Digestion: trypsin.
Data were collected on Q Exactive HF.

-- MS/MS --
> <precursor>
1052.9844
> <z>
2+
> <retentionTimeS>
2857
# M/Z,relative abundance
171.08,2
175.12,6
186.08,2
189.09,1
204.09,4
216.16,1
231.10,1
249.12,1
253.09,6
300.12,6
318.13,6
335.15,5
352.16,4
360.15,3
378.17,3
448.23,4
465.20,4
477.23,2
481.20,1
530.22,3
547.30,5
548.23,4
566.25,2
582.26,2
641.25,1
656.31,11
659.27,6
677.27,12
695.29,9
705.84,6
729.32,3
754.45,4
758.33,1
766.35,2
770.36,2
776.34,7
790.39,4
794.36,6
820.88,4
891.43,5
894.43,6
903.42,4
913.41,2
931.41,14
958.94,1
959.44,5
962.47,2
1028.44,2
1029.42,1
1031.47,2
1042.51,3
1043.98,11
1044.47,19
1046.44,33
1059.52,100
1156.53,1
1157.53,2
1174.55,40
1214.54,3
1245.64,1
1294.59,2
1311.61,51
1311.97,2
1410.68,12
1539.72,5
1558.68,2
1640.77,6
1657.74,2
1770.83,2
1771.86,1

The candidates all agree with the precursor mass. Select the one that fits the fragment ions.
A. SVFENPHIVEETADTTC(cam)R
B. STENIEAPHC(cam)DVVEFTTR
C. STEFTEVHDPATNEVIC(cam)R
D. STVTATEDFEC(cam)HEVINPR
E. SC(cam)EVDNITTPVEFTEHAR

Answer C: STEFTEVHDPATNEVIC(cam)R.

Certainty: 0.99
Peak labels: 1059.52: y_9; 1311.61: y_11; 1174.55: y_10; 1046.44: b_9; 1044.47: precursor-NH3++; 931.41: b_8; 677.27: b_6-H2O; 1410.68: y_12; 1043.98: precursor-H2O++; 656.31: y_11++; 695.29: b_6; 776.34: b_7-H2O; 253.09: int(HD); 300.12: b_3-H2O; 794.36: b_7; 894.43: y_15++; 175.12: y_1; 318.13: b_3; 705.84: y_12++; 1640.77: y_14; 891.43: y_7; 1539.72: y_13; 335.15: y_2; 547.30: y_4; 820.88: y_14++; 465.20: b_4; 903.42: a_8; 548.23: b_5-H2O; 448.23: y_3; 352.16: int(VHD); 790.39: y_6; 360.15: int(TEF-H2O); 1214.54: b_11; 378.17: int(TEF); 1042.51: y_9-NH3; 171.08: b_2-H2O; 566.25: b_5; 1657.74: b_15; 1770.83: b_16; 962.47: y_8; 770.36: y_13++; 1028.44: b_9-H2O; 1294.59: y_11-NH3; 913.41: b_8-H2O; 1157.53: y_10-NH3; 1558.68: b_14; 1156.53: y_10-H2O; 231.10: int(TE); 189.09: b_2; 958.94: y_16++; 249.12: int(FT); 481.20: int(EVHD)